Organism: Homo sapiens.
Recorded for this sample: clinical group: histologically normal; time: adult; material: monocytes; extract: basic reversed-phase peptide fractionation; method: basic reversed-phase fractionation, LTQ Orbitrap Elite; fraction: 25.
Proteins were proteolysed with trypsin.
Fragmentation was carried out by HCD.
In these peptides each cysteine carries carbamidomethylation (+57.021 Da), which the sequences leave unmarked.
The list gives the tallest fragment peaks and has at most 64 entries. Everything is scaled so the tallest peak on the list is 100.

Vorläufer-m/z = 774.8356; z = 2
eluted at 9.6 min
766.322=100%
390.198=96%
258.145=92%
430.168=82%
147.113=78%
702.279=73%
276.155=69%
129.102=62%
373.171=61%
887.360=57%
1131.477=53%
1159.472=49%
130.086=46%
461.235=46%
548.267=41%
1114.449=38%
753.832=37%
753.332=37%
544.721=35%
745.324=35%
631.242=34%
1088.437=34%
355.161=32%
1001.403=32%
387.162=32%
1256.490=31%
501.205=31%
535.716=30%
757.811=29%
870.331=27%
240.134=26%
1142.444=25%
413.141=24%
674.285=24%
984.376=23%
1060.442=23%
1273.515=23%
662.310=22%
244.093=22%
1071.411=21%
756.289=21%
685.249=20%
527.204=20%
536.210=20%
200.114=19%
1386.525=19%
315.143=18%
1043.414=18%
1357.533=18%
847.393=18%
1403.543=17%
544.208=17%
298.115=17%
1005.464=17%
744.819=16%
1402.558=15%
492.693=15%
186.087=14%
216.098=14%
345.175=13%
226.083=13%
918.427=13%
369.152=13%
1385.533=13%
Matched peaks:
mz,ion
147.113,y1
276.155,y2
390.198,y3
461.235,y4
548.267,y5
662.310,y6
847.393,y8
918.427,y9
1005.464,y10
200.114,b1
315.143,b2
430.168,b3
544.208,b4
631.242,b5
702.279,b6
387.162,b7²⁺
887.360,b8
1001.403,b9
501.205,b9²⁺
1088.437,b10
544.721,b10²⁺
1159.472,b11
1273.515,b12
1402.558,b13
129.102,y1-H2O
130.086,y1-NH3
258.145,y2-H2O
373.171,y3-NH3
298.115,b2-NH3
413.141,b3-NH3
685.249,b6-NH3
756.289,b7-NH3
870.331,b8-NH3
984.376,b9-NH3
492.693,b9-NH3²⁺
1071.411,b10-NH3
535.716,b10-H2O²⁺
536.210,b10-NH3²⁺
1142.444,b11-NH3
1256.490,b12-NH3
1385.533,b13-NH3
674.285,a6
1060.442,a10
1131.477,a11
766.322,parent-NH3²⁺
186.087,int AN
216.098,int NE-CO
226.083,int NE-H2O
244.093,int NE
1386.525,b13-NH3 13C
Candidate: [Carbamyl]-RDDNSAANNSANEK, high
Elemental formula: C57H93N23O28; Monoisotopic mass: 1547.6560 Da; Precursor error: +0.4 ppm; Protein match: Eukaryotic translation initiation factor 4 gamma 2 (EIF4G2, P78344); Position in protein: 58-71; Taxon: Homo sapiens; Residues the ladder does not order: none